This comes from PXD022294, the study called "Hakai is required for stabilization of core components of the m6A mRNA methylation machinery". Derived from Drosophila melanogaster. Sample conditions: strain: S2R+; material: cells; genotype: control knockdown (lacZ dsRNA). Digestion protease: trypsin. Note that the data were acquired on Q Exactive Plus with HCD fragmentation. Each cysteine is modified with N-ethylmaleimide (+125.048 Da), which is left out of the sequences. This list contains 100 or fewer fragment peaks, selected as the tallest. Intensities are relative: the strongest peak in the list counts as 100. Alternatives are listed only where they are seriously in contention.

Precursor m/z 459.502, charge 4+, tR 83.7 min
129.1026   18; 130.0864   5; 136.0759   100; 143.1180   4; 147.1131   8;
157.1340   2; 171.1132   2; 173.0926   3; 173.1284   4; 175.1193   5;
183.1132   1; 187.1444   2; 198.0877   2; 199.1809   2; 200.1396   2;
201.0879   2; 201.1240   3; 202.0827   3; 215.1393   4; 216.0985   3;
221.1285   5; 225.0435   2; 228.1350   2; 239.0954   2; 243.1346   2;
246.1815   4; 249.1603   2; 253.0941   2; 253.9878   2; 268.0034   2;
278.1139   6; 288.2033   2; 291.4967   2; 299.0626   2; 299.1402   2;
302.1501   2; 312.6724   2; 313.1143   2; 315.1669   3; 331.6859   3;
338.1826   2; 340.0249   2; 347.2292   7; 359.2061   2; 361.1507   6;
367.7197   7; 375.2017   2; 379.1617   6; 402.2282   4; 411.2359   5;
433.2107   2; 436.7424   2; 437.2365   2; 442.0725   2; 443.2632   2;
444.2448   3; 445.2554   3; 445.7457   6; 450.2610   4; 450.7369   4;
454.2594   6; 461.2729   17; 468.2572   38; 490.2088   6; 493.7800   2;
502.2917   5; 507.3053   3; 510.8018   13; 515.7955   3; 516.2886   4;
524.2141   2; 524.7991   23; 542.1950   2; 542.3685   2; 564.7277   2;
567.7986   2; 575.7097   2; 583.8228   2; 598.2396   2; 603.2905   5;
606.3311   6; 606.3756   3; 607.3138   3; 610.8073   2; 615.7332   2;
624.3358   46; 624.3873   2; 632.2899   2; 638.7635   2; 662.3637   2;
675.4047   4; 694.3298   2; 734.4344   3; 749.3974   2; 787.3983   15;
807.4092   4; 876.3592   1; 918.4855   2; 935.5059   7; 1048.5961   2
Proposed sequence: KLGAHVQSNLYYNTVK - 99%
PTMs: none
Monoisotopic mass: 1833.9737 Da
Share of listed intensity explained: 71%
Species: Drosophila melanogaster
Observed mass: 1833.979 Da
Peaks accounted for: 147.1131 (y1), 246.1815 (y2), 347.2292 (y3), 461.2729 (y4), 624.3358 (y5), 312.6724 (y5^2), 787.3983 (y6), 507.3053 (b5), 606.3756 (b6), 734.4344 (b7), 367.7197 (b7^2), 411.2359 (b8^2), 935.5059 (b9), 468.2572 (b9^2), 1048.5961 (b10), 524.7991 (b10^2), 606.3311 (b11^2), 129.1026 (y1-18), 130.0864 (y1-17), 443.2632 (y4-18), 444.2448 (y4-17), 607.3138 (y5-17), 359.2061 (b7-17^2), 402.2282 (b8-18^2), 918.4855 (b9-17), 515.7955 (b10-18^2), 516.2886 (b10-17^2), 143.1180 (internal LG-28), 171.1132 (internal LG), 173.1284 (internal TV-28), 183.1132 (internal TV-18), 198.0877 (internal QS-18), 200.1396 (internal VQ-28), 201.1240 (internal TV), 202.0827 (internal SN), 216.0985 (internal QS), 228.1350 (internal VQ), 278.1139 (internal YN), 315.1669 (internal VQS), 361.1507 (internal YNT-18), 379.1617 (internal YNT), 136.0759 (immonium Y)